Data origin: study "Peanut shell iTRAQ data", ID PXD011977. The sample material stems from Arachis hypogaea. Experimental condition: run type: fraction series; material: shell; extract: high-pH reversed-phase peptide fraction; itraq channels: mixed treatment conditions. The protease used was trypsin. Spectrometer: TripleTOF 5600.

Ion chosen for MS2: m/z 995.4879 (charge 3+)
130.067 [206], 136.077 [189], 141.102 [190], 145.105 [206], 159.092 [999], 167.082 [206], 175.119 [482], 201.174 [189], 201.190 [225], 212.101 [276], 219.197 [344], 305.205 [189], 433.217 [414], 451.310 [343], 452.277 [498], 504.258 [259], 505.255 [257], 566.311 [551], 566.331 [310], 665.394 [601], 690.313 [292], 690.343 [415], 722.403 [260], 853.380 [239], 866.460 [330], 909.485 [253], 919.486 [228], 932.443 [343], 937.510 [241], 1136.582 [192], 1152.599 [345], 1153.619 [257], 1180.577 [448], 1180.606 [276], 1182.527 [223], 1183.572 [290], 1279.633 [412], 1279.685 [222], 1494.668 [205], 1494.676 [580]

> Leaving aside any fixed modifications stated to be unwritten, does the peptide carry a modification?
Yep: an iTRAQ 8-plex tag on the N-terminus.

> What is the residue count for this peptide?
Residues: 25.

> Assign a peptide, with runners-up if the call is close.
(itraq8)-FNVGGSAGWVPNPSQSYNQWAGSNR (confidence 99%)

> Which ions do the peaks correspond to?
{"136.077": "immonium Y", "159.092": "immonium W", "175.119": "y1", "212.101": "internal PN", "433.217": "y4", "452.277": "b1", "504.258": "y5", "566.331": "b2", "665.394": "b3", "690.313": "y12-H2O^2", "690.343": "y6", "722.403": "b4", "853.380": "y15^2", "866.460": "b6", "919.486": "b7-H2O", "932.443": "y8", "937.510": "b7", "1180.606": "b9", "1182.527": "y10", "1279.685": "b10", "1494.676": "y13"}

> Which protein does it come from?
Phytocyanin domain-containing protein (Ahy_A03g014620, A0A445DYH3), residues 25 to 49.

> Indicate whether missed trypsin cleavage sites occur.
Zero.